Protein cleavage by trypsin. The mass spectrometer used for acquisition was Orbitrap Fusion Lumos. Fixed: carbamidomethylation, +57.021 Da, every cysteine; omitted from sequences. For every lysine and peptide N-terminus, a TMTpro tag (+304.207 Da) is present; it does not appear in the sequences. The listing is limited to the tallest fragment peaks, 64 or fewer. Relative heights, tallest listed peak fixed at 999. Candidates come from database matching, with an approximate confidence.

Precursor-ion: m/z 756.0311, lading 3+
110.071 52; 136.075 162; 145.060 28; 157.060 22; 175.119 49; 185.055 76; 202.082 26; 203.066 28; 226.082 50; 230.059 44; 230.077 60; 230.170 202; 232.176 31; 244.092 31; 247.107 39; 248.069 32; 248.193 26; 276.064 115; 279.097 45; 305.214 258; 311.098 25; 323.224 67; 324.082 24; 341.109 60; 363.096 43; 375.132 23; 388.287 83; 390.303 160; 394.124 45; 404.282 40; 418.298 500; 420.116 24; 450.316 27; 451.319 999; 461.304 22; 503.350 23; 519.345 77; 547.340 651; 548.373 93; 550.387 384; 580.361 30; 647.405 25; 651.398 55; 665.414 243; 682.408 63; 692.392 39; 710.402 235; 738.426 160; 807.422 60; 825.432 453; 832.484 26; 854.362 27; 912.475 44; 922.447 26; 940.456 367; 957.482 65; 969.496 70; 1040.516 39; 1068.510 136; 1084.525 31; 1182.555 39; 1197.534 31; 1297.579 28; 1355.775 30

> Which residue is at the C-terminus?
K = lysine.

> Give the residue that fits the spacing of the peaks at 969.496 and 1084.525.
With a residue mass of 115.027, aspartate (D) matches the gap of 115.029.

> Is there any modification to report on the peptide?
No, there is none to report.

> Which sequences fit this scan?
IEYDDQNDGSCDVK
Estimated confidence: 99%
Competing matches: none close

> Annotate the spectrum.
451.319,y_1
547.340,b_2
418.298,b_1
825.432,b_4
550.387,y_2
940.456,b_5
305.214,whole tag
665.414,y_3
710.402,b_3
136.075,imm Y
390.303,a_1
1068.510,b_6
276.064,CD internal
519.345,a_2
969.496,y_6
682.408,a_3
807.422,b_4-H2O
230.077,ND internal
279.097,YD internal
394.124,YDD internal
912.475,y_5
230.059,SC-H2O internal
363.096,SCD internal
1182.555,b_7
692.392,b_3-H2O
1040.516,a_6
248.069,SC internal
244.092,DQ internal
1084.525,y_7
145.060,GS internal
1297.579,b_8
202.082,ND-CO internal
922.447,b_5-H2O
647.405,y_3-H2O
420.116,DGSC internal
375.132,CDV internal

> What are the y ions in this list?
y1, y2, y3, y5, y6 and y7.

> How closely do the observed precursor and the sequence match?
That is an error of -0.1 ppm, since the calculated m/z is 756.0312.